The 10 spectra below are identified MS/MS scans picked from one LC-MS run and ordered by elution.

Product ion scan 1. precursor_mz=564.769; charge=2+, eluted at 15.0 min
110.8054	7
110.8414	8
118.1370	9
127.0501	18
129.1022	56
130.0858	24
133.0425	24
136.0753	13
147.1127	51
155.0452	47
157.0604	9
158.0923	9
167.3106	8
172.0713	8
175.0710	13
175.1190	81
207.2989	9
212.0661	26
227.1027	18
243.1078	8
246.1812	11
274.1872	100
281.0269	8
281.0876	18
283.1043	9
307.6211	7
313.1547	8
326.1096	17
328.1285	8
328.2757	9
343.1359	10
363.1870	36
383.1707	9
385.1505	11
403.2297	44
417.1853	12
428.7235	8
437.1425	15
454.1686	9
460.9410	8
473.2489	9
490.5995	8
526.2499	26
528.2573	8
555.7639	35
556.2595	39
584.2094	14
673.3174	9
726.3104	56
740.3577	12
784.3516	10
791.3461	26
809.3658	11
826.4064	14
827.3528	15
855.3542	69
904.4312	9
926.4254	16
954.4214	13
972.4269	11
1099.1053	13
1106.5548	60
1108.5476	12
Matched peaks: 175.1190 -> y1 +R; 274.1872 -> y2 +V; 403.2297 -> y3 +E; 740.3577 -> y6 +LSD(na); 726.3104 -> b6; 855.3542 -> b7 +E; 954.4214 -> b8 +V; 158.0923 -> y1-NH3; 827.3528 -> a7; 926.4254 -> a8; 555.7639 -> precursor-H2O(2+); 556.2595 -> precursor-NH3(2+)
Likeliest peptide: KMELSDEVR with a sodium ion in place of a proton (+21.982 Da); the site is not settled
Assignment confidence: probable
Neutral mass: 1127.523 Da

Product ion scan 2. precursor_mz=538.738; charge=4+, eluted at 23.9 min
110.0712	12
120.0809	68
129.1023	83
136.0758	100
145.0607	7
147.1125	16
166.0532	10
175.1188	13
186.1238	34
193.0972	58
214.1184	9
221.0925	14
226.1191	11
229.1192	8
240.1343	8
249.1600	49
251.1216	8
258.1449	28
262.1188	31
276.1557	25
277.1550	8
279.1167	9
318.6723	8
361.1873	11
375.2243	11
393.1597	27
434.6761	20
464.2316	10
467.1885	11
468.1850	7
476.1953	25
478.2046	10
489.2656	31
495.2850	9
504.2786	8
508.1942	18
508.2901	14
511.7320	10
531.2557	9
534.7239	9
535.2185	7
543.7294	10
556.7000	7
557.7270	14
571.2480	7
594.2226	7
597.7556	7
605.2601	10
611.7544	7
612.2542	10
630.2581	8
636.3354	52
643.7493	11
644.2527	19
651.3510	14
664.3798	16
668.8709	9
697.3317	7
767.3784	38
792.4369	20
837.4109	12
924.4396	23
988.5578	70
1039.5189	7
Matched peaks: 147.1125 -> y1 +K; 276.1557 -> y2 +E; 375.2243 -> y3 +V; 489.2656 -> y4 +N; 636.3354 -> y5 +F; 318.6723 -> y5(2+); 767.3784 -> y6 +M; 434.6761 -> b7(2+); 508.1942 -> b8(2+) +M(ox); 557.7270 -> b9(2+) +V; 643.7493 -> b11(2+) +N(deam)G; 129.1023 -> y1-H2O; 258.1449 -> y2-H2O; 478.2046 -> b4-H2O; 361.1873 -> int. FNV; 393.1597 -> int. MFN; 110.0712 -> H immonium; 120.0809 -> F immonium
Likeliest peptide: DDKHEQDM(ox)VN(deam)GVMFNVEK
Assignment confidence: probable
Elemental formula: C89H138N24O34S2
Neutral mass: 2150.923 Da
Stretches of unproven order: D1-D7, N10-G11

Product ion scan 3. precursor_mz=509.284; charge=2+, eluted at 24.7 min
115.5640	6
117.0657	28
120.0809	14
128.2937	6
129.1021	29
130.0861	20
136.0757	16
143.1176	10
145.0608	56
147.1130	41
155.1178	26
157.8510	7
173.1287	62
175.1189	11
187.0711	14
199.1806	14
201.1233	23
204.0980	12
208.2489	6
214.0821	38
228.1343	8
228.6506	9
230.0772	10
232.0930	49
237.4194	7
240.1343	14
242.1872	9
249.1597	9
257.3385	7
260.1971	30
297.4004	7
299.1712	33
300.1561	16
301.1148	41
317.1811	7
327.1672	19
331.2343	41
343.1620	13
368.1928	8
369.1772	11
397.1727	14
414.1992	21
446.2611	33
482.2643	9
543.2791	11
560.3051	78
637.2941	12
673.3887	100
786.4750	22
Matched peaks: 147.1130 -> y1 +K; 260.1971 -> y2 +I; 331.2343 -> y3 +A; 446.2611 -> y4 +N(deam); 560.3051 -> y5 +N; 673.3887 -> y6 +L; 786.4750 -> y7 +L; 145.0608 -> b2 +SG; 232.0930 -> b3 +S; 129.1021 -> y1-H2O; 130.0861 -> y1-NH3; 242.1872 -> y2-H2O; 543.2791 -> y5-NH3; 214.0821 -> b3-H2O; 327.1672 -> b4-H2O; 117.0657 -> a2; 204.0980 -> a3; 173.1287 -> int. SL-CO; 187.0711 -> int. N(deam)A; 201.1233 -> int. SL; 228.1343 -> int. LN; 230.0772 -> int. NN(deam); 300.1561 -> int. N(deam)AI; 301.1148 -> int. NN(deam)A; 343.1620 -> int. LNN(deam); 414.1992 -> int. LNN(deam)A
Likeliest peptide: SGSLLNN(deam)AIK
Assignment confidence: secure
Elemental formula: C43H76N12O16
Neutral mass: 1016.553 Da
Stretches of unproven order: S1-G2

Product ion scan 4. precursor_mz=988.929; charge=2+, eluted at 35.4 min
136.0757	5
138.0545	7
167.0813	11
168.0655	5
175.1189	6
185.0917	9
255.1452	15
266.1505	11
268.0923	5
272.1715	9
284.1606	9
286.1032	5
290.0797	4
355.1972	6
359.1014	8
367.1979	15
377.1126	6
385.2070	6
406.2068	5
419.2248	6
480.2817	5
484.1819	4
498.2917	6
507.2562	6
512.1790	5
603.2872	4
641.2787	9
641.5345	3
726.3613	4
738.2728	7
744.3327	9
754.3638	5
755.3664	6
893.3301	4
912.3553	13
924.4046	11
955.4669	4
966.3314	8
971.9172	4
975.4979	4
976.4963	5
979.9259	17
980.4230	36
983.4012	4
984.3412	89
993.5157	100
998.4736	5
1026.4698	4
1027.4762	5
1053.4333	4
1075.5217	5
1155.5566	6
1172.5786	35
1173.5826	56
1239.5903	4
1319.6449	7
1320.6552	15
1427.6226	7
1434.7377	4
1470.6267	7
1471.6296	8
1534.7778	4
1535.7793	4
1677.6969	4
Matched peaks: 175.1189 -> y1 +R; 272.1715 -> y2 +P; 993.5157 -> y8; 1239.5903 -> y10 +MD; 744.3327 -> y12(2+) +PE(na); 924.4046 -> y15(2+) +C(cam)SI; 290.0797 -> b2 +EC(cam); 377.1126 -> b3 +S; 738.2728 -> b6 +IPE(na); 984.3412 -> b8 +MD; 255.1452 -> y2-NH3; 603.2872 -> y5-NH3; 976.4963 -> y8-NH3; 1470.6267 -> y12-NH3; 359.1014 -> b3-H2O; 966.3314 -> b8-H2O; 979.9259 -> precursor-H2O(2+); 980.4230 -> precursor-NH3(2+); 136.0757 -> Y immonium; 1471.6296 -> y12-NH3 iso1
Likeliest peptide: EC(cam)SIPEMDPYLNAYPR, carrying a sodium ion in place of a proton (+21.982 Da) at an undetermined site
Assignment confidence: probable
Neutral mass: 1975.843 Da

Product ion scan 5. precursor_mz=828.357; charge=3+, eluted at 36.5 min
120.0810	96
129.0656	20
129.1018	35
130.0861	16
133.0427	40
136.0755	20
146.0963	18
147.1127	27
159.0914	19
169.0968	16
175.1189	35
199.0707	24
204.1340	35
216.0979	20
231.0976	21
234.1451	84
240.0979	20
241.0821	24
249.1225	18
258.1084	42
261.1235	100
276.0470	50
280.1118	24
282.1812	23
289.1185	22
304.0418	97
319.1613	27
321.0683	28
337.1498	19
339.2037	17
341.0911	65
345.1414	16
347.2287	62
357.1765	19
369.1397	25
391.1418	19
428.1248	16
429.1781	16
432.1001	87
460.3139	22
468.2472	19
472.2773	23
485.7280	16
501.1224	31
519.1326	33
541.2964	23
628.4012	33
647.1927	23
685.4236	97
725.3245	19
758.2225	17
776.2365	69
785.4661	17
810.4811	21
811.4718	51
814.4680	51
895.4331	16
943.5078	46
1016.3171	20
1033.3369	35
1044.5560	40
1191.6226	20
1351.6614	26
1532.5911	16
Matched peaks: 147.1127 -> y1 +K; 234.1451 -> y2 +S; 347.2287 -> y3 +I; 460.3139 -> y4 +L; 628.4012 -> y6 +PA; 685.4236 -> y7 +G; 814.4680 -> y8 +E; 943.5078 -> y9 +E; 1044.5560 -> y10 +T; 1191.6226 -> y11 +F; 1351.6614 -> y12 +C(cam); 304.0418 -> b2 +C(pyrocam)C(cam); 432.1001 -> b3 +Q; 519.1326 -> b4 +S; 647.1927 -> b5 +Q; 776.2365 -> b6 +E; 1033.3369 -> b8 +QE; 129.1018 -> y1-H2O; 130.0861 -> y1-NH3; 501.1224 -> b4-H2O; 758.2225 -> b6-H2O; 1016.3171 -> b8-NH3; 276.0470 -> a2; 169.0968 -> int. PA; 216.0979 -> int. QS; 231.0976 -> int. TE; 240.0979 -> int. QE-H2O; 249.1225 -> int. FT; 258.1084 -> int. QE; 282.1812 -> int. PAL; 339.2037 -> int. GPAL; 345.1414 -> int. SQE; 357.1765 -> int. QEV; 120.0810 -> F immonium; 133.0427 -> C(cam) immonium
Likeliest peptide: C(pyrocam)C(cam)QSQEQEVC(cam)FTEEGPALISK
Assignment confidence: probable
Neutral mass: 2482.049 Da
Stretches of unproven order: C1-C2, Q7-E8, P16-A17

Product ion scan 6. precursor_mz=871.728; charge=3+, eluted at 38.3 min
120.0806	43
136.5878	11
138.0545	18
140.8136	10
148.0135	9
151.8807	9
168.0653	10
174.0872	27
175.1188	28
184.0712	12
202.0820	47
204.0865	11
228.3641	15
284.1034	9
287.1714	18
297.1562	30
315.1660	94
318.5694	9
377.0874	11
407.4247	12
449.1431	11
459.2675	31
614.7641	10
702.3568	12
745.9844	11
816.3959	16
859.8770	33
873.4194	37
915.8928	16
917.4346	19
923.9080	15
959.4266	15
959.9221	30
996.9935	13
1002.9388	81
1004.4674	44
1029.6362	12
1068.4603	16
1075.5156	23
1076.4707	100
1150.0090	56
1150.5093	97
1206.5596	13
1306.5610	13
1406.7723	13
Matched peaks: 175.1188 -> y1 +R; 459.2675 -> y4 +GNL; 702.3568 -> y6 +NE; 816.3959 -> y7 +N; 917.4346 -> y8 +T; 1004.4674 -> y9 +S; 1075.5156 -> y10 +A; 859.8770 -> y15(2+); 923.9080 -> y16(2+) +Q; 959.4266 -> y17(2+) +A; 1002.9388 -> y18(2+) +S; 1076.4707 -> y19(2+) +F; 1150.0090 -> y20(2+) +F; 1206.5596 -> y21(2+) +L; 202.0820 -> b2 +NS; 315.1660 -> b3 +L; 1306.5610 -> b11; 184.0712 -> b2-H2O; 297.1562 -> b3-H2O; 174.0872 -> a2; 287.1714 -> a3; 120.0806 -> F immonium; 959.9221 -> y17(2+) iso1; 1150.5093 -> y20(2+) iso1
Likeliest peptide: NSLFFSAQPYEMTASTNNEGNLR and a sodium ion in place of a proton (+21.982 Da), position not fixed by the fragments
Assignment confidence: probable
Neutral mass: 2612.162 Da

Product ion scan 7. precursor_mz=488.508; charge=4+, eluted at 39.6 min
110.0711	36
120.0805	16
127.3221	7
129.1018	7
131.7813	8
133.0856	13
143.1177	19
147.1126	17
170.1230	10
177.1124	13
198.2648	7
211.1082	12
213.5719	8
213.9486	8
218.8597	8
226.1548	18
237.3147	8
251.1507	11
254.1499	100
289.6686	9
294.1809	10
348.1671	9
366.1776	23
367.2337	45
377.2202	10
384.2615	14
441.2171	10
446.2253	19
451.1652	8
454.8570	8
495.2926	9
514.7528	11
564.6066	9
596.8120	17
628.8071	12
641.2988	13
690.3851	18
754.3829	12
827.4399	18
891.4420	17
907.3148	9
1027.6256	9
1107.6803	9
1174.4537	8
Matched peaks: 147.1126 -> y1 +K; 294.1809 -> y2 +F; 441.2171 -> y3 +M(ox); 641.2988 -> y5 +AE; 754.3829 -> y6 +L; 891.4420 -> y7 +H; 446.2253 -> y7(2+); 514.7528 -> y8(2+) +H; 628.8071 -> y10(2+) +DI; 254.1499 -> b2 +(+26)-VQ; 367.2337 -> b3 +I; 495.2926 -> b4 +Q; 129.1018 -> y1-H2O; 377.2202 -> y3-CH4SO; 690.3851 -> y6-CH4SO; 827.4399 -> y7-CH4SO; 596.8120 -> y10-CH4SO(2+); 226.1548 -> a2; 251.1507 -> int. IH; 366.1776 -> int. DIH; 110.0711 -> H immonium; 120.0805 -> F immonium
Likeliest peptide: (+26)-VQIQTVDIHHLAEM(ox)FK
Assignment confidence: probable
Neutral mass: 1950.003 Da
Stretches of unproven order: V1-Q2, T5-V6, D7-I8, A12-E13

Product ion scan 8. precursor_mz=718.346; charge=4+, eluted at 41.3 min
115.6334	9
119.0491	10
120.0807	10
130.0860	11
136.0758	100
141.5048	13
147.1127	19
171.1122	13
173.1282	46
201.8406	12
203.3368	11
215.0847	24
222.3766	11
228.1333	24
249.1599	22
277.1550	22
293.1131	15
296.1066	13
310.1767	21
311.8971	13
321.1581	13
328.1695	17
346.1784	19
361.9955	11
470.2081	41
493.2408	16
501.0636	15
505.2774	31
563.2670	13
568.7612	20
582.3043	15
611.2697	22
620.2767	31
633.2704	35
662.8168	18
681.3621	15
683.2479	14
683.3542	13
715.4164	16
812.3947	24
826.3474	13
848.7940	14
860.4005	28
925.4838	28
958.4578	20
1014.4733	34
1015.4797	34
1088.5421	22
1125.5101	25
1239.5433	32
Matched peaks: 147.1127 -> y1 +K; 310.1767 -> y2 +Y; 470.2081 -> y3 +C(cam); 633.2704 -> y4 +Y; 860.4005 -> y6 +NL; 1014.4733 -> y8 +GP; 826.3474 -> b8; 1239.5433 -> b13; 620.2767 -> b13(2+); 130.0860 -> y1-NH3; 1125.5101 -> y9-NH3; 611.2697 -> b13-H2O(2+); 173.1282 -> a2; 171.1122 -> int. LG; 228.1333 -> int. VQ; 249.1599 -> int. LY-CO; 277.1550 -> int. LY; 136.0758 -> Y immonium; 1015.4797 -> y8 iso1
Likeliest peptide: SLGPHSC(cam)SAN(deam)GLGLYLVQGPNLYC(cam)YK at M+1
Assignment confidence: probable
Elemental formula: C127H193N33O39S2
Neutral mass: 2869.355 Da (M+1 peak)
Stretches of unproven order: S1-S8, A9-G13, L14-Q18, G19-P20, N21-L22

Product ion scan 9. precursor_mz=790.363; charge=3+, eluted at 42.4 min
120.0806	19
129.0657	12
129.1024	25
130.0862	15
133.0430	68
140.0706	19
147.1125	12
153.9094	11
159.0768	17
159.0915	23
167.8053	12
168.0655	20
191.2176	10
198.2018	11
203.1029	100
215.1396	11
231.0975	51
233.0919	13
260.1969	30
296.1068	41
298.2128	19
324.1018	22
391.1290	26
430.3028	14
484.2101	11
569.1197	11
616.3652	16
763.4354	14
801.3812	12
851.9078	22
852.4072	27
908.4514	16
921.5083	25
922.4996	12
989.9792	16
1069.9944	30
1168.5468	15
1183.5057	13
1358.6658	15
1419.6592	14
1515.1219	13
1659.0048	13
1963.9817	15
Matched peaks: 147.1125 -> y1 +K; 260.1969 -> y2 +L; 430.3028 -> y4 +GL; 616.3652 -> y6 +GE; 763.4354 -> y7 +F; 921.5083 -> y9 +GT; 1358.6658 -> y13; 801.3812 -> y15(2+) +GW; 851.9078 -> y16(2+) +T; 908.4514 -> y17(2+) +I; 989.9792 -> y18(2+) +Y; 1069.9944 -> y19(2+) +C(cam); 231.0975 -> b2 +TE; 391.1290 -> b3 +C(cam); 129.1024 -> y1-H2O; 130.0862 -> y1-NH3; 203.1029 -> a2; 159.0768 -> int. TG; 215.1396 -> int. IT; 296.1068 -> int. C(cam)Y-CO; 324.1018 -> int. C(cam)Y; 120.0806 -> F immonium; 133.0430 -> C(cam) immonium; 159.0915 -> W immonium; 852.4072 -> y16(2+) iso1
Likeliest peptide: TEC(cam)YITGWGETQGTFGEGLLK and a sodium ion in place of a proton (+21.982 Da), position not fixed by the fragments
Assignment confidence: probable
Neutral mass: 2368.067 Da

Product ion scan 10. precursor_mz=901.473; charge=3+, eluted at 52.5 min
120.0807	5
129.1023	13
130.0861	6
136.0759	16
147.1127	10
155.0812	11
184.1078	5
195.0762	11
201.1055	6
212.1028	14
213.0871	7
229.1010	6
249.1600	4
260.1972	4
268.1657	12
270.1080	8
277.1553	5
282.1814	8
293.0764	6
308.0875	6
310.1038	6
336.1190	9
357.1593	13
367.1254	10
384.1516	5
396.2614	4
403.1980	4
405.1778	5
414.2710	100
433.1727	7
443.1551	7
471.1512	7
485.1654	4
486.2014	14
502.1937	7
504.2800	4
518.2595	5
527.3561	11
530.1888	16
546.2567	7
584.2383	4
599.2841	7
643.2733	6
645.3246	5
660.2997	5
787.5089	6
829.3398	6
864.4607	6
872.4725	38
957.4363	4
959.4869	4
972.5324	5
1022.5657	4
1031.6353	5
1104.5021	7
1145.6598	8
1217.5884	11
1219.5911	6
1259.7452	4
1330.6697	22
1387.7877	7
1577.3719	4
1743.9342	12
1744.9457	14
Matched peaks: 147.1127 -> y1 +K; 260.1972 -> y2 +L; 414.2710 -> y4 +PG; 527.3561 -> y5 +I; 787.5089 -> y7 +FI; 1145.6598 -> y10 +DDK; 1387.7877 -> y12 +EL; 1743.9342 -> y15 +PMQ; 872.4725 -> y15(2+); 972.5324 -> y17(2+) +SI; 212.1028 -> b2 +NP; 384.1516 -> b4 +N(deam)G; 660.2997 -> b6 +YL; 959.4869 -> b9 +VSI; 129.1023 -> y1-H2O; 130.0861 -> y1-NH3; 396.2614 -> y4-H2O; 195.0762 -> b2-NH3; 310.1038 -> b3-NH3; 367.1254 -> b4-NH3; 530.1888 -> b5-NH3; 643.2733 -> b6-NH3; 184.1078 -> a2; 155.0812 -> int. PG; 201.1055 -> int. PM-CO; 213.0871 -> int. PN(deam); 229.1010 -> int. PM; 249.1600 -> int. YL-CO; 268.1657 -> int. IPG; 270.1080 -> int. PN(deam)G; 277.1553 -> int. YL; 336.1190 -> int. N(deam)GY; 357.1593 -> int. PMQ; 433.1727 -> int. PN(deam)GY; 486.2014 -> int. PMQE; 504.2800 -> int. DKFI; 546.2567 -> int. PN(deam)GYL; 599.2841 -> int. PMQEL; 645.3246 -> int. PN(deam)GYLV; 120.0807 -> F immonium; 136.0759 -> Y immonium; 1744.9457 -> y15 iso1
Likeliest peptide: NPN(deam)GYLVSIPMQELDDKFIIPGLK
Assignment confidence: probable
Elemental formula: C124H196N28O37S
Neutral mass: 2701.397 Da
Stretches of unproven order: N1-P2, N3-G4, Y5-L6, S8-I9, P10-Q12, E13-L14, D15-K17, F18-I19, P21-G22

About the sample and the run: For digestion, trypsin was used. MS instrument: Q Exactive.